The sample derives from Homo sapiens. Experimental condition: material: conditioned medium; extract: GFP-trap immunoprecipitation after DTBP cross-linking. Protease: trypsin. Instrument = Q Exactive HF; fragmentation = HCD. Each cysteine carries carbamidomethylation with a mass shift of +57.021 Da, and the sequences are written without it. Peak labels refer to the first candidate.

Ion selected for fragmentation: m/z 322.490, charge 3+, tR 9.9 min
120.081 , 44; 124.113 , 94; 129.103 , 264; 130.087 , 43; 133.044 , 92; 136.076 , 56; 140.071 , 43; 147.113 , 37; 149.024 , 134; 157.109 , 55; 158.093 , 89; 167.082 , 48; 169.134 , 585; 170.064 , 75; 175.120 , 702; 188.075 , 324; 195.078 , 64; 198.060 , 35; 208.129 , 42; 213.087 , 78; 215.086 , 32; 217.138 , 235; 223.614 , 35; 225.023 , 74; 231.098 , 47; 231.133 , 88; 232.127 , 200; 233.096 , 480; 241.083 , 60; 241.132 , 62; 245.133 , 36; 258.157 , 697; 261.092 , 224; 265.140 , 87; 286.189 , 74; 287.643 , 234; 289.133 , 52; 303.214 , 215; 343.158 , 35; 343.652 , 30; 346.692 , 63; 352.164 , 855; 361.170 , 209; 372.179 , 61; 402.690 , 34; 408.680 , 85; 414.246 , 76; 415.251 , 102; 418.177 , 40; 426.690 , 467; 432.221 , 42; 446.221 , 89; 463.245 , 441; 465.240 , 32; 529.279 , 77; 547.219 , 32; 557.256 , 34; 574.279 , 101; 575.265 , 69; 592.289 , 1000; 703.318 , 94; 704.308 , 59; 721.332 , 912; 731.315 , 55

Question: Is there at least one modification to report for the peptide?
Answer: No modification to report.

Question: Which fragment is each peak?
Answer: 175.12 y1 +R, 303.21 y2 +K, 463.25 y3 +C, 232.13 y3(2+), 592.29 y4 +E, 721.33 y5 +E, 361.17 y5(2+), 426.69 y6(2+) +M, 245.13 b2 +LM, 157.11 y1-H2O, 158.09 y1-NH3, 286.19 y2-NH3, 446.22 y3-NH3, 223.61 y3-NH3(2+), 574.28 y4-H2O, 575.27 y4-NH3, 287.64 y4-H2O(2+), 703.32 y5-H2O, 704.31 y5-NH3, 352.16 y5-H2O(2+), 418.18 y6-NH3(2+), 217.14 a2, 233.10 int(ME-CO), 261.09 int(ME), 289.13 int(CK), 547.22 int(EECK), 133.04 imm. C(cam)

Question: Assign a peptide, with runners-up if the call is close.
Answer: LMEECKR, probability 0.99